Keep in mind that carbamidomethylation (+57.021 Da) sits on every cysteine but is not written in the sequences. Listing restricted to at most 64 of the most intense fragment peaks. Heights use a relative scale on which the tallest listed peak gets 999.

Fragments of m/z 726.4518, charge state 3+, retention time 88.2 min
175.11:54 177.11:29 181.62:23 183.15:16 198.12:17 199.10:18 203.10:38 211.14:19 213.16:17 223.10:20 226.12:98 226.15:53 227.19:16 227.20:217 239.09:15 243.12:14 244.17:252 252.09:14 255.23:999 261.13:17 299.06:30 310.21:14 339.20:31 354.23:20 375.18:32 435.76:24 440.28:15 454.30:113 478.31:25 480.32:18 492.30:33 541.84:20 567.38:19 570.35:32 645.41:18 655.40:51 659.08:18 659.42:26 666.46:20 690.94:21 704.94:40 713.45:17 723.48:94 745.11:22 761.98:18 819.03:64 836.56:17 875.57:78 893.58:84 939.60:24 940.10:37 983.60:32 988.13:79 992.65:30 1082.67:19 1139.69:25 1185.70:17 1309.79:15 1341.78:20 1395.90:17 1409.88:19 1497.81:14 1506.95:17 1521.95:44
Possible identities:
- TTPQIVLRYLVGLGVIPIPK [99%]
PTMs: none | Elemental formula: C104H177N25O25 | Error: -0.5 ppm | Matched intensity: 35% | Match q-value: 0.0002 | Protein: RH46018p (Ar2, Q8SXE8) | Order not fixed by the main ion series: V6-L10, P17-I18, P19-K20
Annotated peaks: 175.11 is a2, 203.10 is b2, 226.15 is y2-H2O, 244.17 is y2, 310.21 is int VIP, 339.20 is int PQI, 454.30 is y4, 567.38 is y5, 659.08 is y18(3+), 659.42 is y18(3+) 13C, 666.46 is y6, 723.48 is y7, 819.03 is y15(2+), 836.56 is y8, 875.57 is y16(2+), 893.58 is y9, 939.60 is y17(2+), 940.10 is y17(2+) 13C, 988.13 is y18(2+), 992.65 is y10, 1185.70 is b10, 1341.78 is b12

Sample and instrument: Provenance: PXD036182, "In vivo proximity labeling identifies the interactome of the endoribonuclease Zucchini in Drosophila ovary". The sample material stems from Drosophila melanogaster. Conditions of this sample: material: ovary; extract: streptavidin-enriched biotinylated peptides. The proteins underwent trypsin digestion. Mass spectrometer Orbitrap Eclipse, fragmentation HCD.